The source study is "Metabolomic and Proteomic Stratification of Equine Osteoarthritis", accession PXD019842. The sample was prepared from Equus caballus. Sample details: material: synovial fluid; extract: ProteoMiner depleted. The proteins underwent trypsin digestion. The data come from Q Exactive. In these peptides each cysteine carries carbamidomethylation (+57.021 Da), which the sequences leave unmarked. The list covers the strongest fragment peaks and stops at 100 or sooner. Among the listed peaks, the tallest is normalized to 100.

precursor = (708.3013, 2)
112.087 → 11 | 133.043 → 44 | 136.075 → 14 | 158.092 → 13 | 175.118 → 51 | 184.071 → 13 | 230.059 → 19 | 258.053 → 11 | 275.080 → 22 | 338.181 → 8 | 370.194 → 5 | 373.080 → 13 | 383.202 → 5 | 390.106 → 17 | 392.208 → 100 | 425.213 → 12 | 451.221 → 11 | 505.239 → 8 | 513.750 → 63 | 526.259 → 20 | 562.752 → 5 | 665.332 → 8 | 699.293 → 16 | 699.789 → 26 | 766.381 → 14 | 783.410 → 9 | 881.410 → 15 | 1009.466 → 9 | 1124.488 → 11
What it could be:
  CNDQDTRTSYR | 0.99
Modifications: only the fixed ones
Monoisotopic mass: 1414.5895 Da
Mass error: -1.1 ppm
Explained intensity: 92%
Bonds covered: 7 of 10
Taxon: Equus caballus
Precursor neutral mass: 1414.588 Da
Residues the ladder does not order: C1-N2, Q4-D5, T6-R7
Fragment ions: 112.087 imm. R-NH3, 133.043 a1, 136.075 imm. Y, 158.092 y1-NH3, 175.118 y1, 258.053 b2-NH3, 275.080 b2, 338.181 y2, 373.080 b3-NH3, 383.202 y6-H2O++, 390.106 b3, 392.208 y6++, 425.213 y3, 505.239 y8-NH3++, 513.750 y8++, 526.259 y4, 562.752 y9-NH3++, 665.332 y5-NH3, 699.293 prec-H2O++, 699.789 prec-NH3++, 766.381 y6-NH3, 783.410 y6, 881.410 y7-NH3, 1009.466 y8-NH3, 1124.488 y9-NH3